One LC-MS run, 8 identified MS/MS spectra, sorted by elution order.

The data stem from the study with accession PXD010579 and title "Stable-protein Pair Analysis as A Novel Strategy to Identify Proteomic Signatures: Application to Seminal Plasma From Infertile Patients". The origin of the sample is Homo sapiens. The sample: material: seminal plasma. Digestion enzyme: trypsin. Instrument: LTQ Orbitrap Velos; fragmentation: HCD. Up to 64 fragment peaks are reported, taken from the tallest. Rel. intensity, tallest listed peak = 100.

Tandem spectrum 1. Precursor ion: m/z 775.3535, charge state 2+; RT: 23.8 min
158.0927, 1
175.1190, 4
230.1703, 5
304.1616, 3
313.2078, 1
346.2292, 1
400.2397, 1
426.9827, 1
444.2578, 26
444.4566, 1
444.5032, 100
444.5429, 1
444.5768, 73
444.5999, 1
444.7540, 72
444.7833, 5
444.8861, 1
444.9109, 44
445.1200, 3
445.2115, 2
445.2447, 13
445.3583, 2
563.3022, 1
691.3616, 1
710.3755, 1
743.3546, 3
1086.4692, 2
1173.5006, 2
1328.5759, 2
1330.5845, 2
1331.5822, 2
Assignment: (tmt)-M(ox)SYQSSSTEER, 0.90
Modifications: a TMT 6/10/11-plex tag on the N-terminus and oxidation on M1 | Chemical formula: C59[13C]4H101N16[15N]O26S | Calculated monoisotopic mass: 1548.6929 Da | Share of listed intensity explained: 6% | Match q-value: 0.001
Peak identities:
  158.0927 y1-NH3
  175.1190 y1
  230.1703 cleaved tag
  304.1616 y2
  400.2397 b2-CH4SO
  563.3022 b3-CH4SO
  691.3616 b4-CH4SO
  743.3546 parent-CH4SO 2+
  1086.4692 y9
  1173.5006 y10

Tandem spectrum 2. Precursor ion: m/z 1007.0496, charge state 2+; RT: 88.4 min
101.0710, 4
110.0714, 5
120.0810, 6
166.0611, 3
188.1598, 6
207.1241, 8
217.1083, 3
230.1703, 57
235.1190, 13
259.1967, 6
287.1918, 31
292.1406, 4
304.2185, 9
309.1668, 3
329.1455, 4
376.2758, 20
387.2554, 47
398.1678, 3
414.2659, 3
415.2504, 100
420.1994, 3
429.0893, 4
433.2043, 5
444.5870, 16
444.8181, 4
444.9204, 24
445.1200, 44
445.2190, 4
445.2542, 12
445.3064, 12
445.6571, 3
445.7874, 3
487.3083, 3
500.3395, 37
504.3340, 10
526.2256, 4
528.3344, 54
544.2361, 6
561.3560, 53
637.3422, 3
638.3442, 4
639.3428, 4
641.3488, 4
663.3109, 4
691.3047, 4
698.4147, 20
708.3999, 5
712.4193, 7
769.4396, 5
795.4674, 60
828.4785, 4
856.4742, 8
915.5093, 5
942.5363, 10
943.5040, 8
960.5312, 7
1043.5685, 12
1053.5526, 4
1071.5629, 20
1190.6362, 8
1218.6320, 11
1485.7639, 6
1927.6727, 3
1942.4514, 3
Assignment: (tmt)-GQLPSGSSQFPHGQK(tmt), 0.99
Modifications: a TMT 6/10/11-plex tag on the N-terminus and a TMT 6/10/11-plex tag on K15 | Chemical formula: C83[13C]8H143N23[15N]2O26 | Calculated monoisotopic mass: 2012.0845 Da | Share of listed intensity explained: 76% | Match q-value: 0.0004
Peak identities:
  101.0710 imm(Q)
  110.0714 imm(H)
  120.0810 imm(F)
  207.1241 int PH-CO
  230.1703 cleaved tag
  235.1190 int PH
  259.1967 a1
  287.1918 b1
  292.1406 int PHG
  329.1455 int PSGS
  376.2758 y1
  387.2554 a2
  415.2504 b2
  420.1994 int PHGQ
  487.3083 y2-NH3
  500.3395 a3
  504.3340 y2
  528.3344 b3
  544.2361 int PSGSSQ
  561.3560 y3
  698.4147 y4
  712.4193 b5
  769.4396 b6
  795.4674 y5
  828.4785 a7
  856.4742 b7
  915.5093 a8
  942.5363 y6
  943.5040 b8
  1043.5685 a9
  1053.5526 b9-H2O
  1071.5629 b9
  1190.6362 a10
  1218.6320 b10
  1485.7639 y12

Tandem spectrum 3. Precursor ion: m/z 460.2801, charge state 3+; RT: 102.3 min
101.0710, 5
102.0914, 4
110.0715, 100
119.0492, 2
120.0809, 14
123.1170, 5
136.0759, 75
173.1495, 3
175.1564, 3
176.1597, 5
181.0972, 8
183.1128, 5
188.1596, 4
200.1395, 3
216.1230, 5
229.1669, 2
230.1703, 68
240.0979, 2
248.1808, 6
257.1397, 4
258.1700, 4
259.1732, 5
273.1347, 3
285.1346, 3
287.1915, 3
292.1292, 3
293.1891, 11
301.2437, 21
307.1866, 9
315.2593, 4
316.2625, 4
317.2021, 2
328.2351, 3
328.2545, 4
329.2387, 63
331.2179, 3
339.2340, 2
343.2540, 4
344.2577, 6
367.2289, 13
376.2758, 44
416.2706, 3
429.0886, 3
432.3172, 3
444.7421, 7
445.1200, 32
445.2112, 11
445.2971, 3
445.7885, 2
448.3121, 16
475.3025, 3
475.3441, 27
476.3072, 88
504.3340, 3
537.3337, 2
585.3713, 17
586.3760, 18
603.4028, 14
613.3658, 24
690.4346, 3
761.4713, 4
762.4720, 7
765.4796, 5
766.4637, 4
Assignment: (tmt)-VFHYQVK(tmt), 0.98
Modifications: a TMT 6/10/11-plex tag on the N-terminus and a TMT 6/10/11-plex tag on K7 | Chemical formula: C61[13C]8H105N13[15N]2O14 | Calculated monoisotopic mass: 1377.8175 Da | Share of listed intensity explained: 74% | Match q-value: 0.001
Peak identities:
  101.0710 imm(Q)
  110.0715 imm(H)
  120.0809 imm(F)
  136.0759 imm(Y)
  230.1703 cleaved tag
  257.1397 int FH-CO
  285.1346 int FH
  292.1292 int YQ
  301.2437 a1
  307.1866 b3 2+
  329.2387 b1
  376.2758 y1
  448.3121 a2
  475.3441 y2
  476.3072 b2
  585.3713 a3
  586.3760 y3-NH3
  603.4028 y3
  613.3658 b3
  766.4637 y4

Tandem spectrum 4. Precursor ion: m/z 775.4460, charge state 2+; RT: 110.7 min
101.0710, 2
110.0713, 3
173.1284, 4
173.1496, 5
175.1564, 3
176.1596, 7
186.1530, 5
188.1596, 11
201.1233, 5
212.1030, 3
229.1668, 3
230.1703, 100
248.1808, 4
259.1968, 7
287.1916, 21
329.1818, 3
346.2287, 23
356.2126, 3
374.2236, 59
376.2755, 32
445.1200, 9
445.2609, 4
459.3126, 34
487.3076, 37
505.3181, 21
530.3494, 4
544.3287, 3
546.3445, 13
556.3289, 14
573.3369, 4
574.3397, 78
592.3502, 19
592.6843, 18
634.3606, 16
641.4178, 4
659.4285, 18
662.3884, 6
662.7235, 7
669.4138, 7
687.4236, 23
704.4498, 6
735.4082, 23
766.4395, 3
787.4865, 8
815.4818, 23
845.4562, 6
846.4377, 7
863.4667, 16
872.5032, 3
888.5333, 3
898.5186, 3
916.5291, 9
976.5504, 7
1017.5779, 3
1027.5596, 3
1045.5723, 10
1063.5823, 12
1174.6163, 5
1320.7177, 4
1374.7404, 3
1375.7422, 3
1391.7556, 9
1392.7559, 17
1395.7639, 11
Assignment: (tmt)-GSISIQTEEK(tmt), 0.99
Modifications: a TMT 6/10/11-plex tag on the N-terminus and a TMT 6/10/11-plex tag on K10 | Chemical formula: C61[13C]8H118N14[15N]2O23 | Calculated monoisotopic mass: 1548.8765 Da | Share of listed intensity explained: 79% | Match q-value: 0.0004
Peak identities:
  101.0710 imm(Q)
  173.1284 int SI-CO
  201.1233 int SI
  230.1703 cleaved tag
  259.1968 a1
  287.1916 b1
  329.1818 int SIQ
  346.2287 a2
  356.2126 b2-H2O
  374.2236 b2
  376.2755 y1
  459.3126 a3
  487.3076 b3
  505.3181 y2
  546.3445 a4
  556.3289 b4-H2O
  574.3397 b4
  634.3606 y3
  659.4285 a5
  669.4138 b5-H2O
  687.4236 b5
  735.4082 y4
  766.4395 parent-H2O 2+
  787.4865 a6
  815.4818 b6
  845.4562 y5-H2O
  846.4377 y5-NH3
  863.4667 y5
  888.5333 a7
  898.5186 b7-H2O
  916.5291 b7
  976.5504 y6
  1017.5779 a8
  1027.5596 b8-H2O
  1045.5723 b8
  1063.5823 y7
  1174.6163 b9

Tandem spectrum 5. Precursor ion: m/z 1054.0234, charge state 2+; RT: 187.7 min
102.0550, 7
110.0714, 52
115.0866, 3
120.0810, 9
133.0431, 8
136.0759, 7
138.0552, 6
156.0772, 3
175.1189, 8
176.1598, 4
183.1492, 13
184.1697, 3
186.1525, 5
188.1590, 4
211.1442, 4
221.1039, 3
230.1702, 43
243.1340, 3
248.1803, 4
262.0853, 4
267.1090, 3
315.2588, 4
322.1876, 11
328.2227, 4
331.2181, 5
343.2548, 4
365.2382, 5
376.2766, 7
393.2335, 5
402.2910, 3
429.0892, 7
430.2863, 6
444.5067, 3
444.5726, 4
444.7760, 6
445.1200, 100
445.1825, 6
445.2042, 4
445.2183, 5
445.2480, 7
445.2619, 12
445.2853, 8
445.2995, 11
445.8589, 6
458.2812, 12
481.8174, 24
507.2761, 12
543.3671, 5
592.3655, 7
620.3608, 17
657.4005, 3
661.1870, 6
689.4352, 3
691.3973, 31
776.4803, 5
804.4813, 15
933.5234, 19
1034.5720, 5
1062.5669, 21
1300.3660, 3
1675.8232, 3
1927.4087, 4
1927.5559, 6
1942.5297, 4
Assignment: (tmt)-YNLAIEEHC(cam)TFGDPIV, 0.99
Modifications: a TMT 6/10/11-plex tag on the N-terminus and carbamidomethylation on C9 | Chemical formula: C92[13C]4H144N21[15N]O29S | Calculated monoisotopic mass: 2106.0295 Da | Share of listed intensity explained: 42% | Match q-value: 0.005
Peak identities:
  102.0550 imm(E)
  110.0714 imm(H)
  120.0810 imm(F)
  133.0431 imm(C(cam))
  136.0759 imm(Y)
  230.1702 cleaved tag
  328.2227 y3
  365.2382 a1
  393.2335 b1
  507.2761 b2
  592.3655 a3
  620.3608 b3
  691.3973 b4
  804.4813 b5
  933.5234 b6
  1034.5720 a7
  1062.5669 b7

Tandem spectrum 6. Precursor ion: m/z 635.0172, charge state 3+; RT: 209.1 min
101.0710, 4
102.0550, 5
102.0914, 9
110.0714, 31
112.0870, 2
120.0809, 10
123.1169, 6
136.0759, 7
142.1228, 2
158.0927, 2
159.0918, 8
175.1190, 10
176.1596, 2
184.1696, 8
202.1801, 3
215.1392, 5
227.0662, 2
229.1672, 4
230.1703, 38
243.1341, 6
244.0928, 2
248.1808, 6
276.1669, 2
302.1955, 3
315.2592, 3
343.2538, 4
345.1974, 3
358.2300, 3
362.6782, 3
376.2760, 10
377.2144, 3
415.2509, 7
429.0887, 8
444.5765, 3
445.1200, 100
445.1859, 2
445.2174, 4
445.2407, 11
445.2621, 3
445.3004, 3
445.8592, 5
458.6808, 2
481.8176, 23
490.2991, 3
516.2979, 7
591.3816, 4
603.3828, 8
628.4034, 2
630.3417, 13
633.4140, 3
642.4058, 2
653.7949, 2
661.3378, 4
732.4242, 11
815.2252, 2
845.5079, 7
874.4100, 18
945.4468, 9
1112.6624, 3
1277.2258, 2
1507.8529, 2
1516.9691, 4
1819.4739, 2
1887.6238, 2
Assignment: (tmt)-GAGTNEDALIEILTTR, 0.99
Modifications: a TMT 6/10/11-plex tag on the N-terminus | Chemical formula: C78[13C]4H140N21[15N]O29 | Calculated monoisotopic mass: 1902.0261 Da | Share of listed intensity explained: 31% | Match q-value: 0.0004
Peak identities:
  102.0550 imm(E)
  112.0870 imm(R-NH3)
  158.0927 y1-NH3
  175.1190 y1
  230.1703 cleaved tag
  276.1669 y2
  302.1955 y5 2+
  358.2300 b2
  377.2144 y3
  415.2509 b3
  490.2991 y4
  516.2979 b4
  603.3828 y5
  630.3417 b5
  732.4242 y6
  845.5079 y7
  874.4100 b7
  945.4468 b8

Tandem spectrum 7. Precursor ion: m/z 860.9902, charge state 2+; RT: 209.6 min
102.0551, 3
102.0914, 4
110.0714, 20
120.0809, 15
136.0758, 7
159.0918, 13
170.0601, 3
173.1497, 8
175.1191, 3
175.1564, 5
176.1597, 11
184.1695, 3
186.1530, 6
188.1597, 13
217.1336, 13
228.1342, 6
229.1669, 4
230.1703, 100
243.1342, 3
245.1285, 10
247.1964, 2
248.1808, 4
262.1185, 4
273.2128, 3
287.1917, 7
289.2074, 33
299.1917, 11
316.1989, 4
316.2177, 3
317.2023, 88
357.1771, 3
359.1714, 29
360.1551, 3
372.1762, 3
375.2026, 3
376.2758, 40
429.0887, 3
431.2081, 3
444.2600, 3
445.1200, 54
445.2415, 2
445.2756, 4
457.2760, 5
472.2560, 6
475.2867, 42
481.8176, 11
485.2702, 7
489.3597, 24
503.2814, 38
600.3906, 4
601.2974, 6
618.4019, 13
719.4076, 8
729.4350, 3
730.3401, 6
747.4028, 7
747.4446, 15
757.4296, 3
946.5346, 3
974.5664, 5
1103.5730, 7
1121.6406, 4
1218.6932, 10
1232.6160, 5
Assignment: (tmt)-SWPFNLEEIK(tmt), 0.99
Modifications: a TMT 6/10/11-plex tag on the N-terminus and a TMT 6/10/11-plex tag on K10 | Chemical formula: C76[13C]8H127N15[15N]2O21 | Calculated monoisotopic mass: 1719.9602 Da | Share of listed intensity explained: 73% | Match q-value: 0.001
Peak identities:
  102.0551 imm(E)
  120.0809 imm(F)
  159.0918 imm(W)
  217.1336 int PF-CO
  228.1342 int NL
  230.1703 cleaved tag
  243.1342 int LE
  245.1285 int PF
  262.1185 int FN
  289.2074 a1
  317.2023 b1
  357.1771 int NLE
  359.1714 int PFN
  372.1762 int LEE
  375.2026 int FNL
  376.2758 y1
  431.2081 int WPF
  472.2560 int PFNL
  475.2867 a2
  485.2702 b2-H2O
  489.3597 y2
  503.2814 b2
  600.3906 y3-H2O
  601.2974 int PFNLE
  618.4019 y3
  719.4076 a4
  729.4350 y4-H2O
  730.3401 int PFNLEE
  747.4028 b4
  747.4446 y4
  974.5664 y6
  1103.5730 b7
  1121.6406 y7
  1218.6932 y8
  1232.6160 b8

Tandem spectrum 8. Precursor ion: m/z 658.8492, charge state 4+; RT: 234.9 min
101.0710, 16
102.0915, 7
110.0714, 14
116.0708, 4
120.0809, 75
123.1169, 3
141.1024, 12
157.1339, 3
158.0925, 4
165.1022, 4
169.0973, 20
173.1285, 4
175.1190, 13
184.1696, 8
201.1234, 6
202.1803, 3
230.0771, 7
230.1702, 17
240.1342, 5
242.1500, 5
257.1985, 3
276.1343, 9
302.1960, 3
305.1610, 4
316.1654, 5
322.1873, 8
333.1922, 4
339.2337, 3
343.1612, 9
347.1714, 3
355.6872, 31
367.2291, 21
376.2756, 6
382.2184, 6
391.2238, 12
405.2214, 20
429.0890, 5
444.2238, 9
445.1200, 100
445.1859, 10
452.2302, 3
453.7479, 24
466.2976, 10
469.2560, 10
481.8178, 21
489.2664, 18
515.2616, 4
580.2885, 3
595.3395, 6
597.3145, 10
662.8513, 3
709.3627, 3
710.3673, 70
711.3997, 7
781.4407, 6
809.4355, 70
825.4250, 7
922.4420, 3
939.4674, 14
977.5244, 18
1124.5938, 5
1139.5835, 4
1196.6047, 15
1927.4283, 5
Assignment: (tmt)-HVEDVPAFQALGSLNDLQFFR, 0.99
Modifications: a TMT 6/10/11-plex tag on the N-terminus | Chemical formula: C118[13C]4H183N30[15N]O34 | Calculated monoisotopic mass: 2631.3648 Da | Share of listed intensity explained: 73% | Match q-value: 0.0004
Peak identities:
  101.0710 imm(Q)
  110.0714 imm(H)
  120.0809 imm(F)
  141.1024 int PA-CO
  158.0925 y1-NH3
  169.0973 int PA
  173.1285 int SL-CO
  175.1190 y1
  201.1234 int SL
  230.0771 int ND
  230.1702 cleaved tag
  242.1500 int LQ
  276.1343 int FQ
  305.1610 y2-NH3
  316.1654 int PAF
  322.1873 y2
  339.2337 a1
  343.1612 int LND
  347.1714 int AFQ
  355.6872 b4 2+
  367.2291 b1
  405.2214 b5 2+
  444.2238 int PAFQ
  452.2302 y3-NH3
  453.7479 b6 2+
  466.2976 b2
  469.2560 y3
  489.2664 b7 2+
  515.2616 int PAFQA
  580.2885 y4-NH3
  595.3395 b3
  597.3145 y4
  710.3673 b4
  781.4407 a5
  809.4355 b5
  825.4250 y6
  922.4420 y7-NH3
  939.4674 y7
  977.5244 b7
  1124.5938 b8
  1139.5835 y9
  1196.6047 y10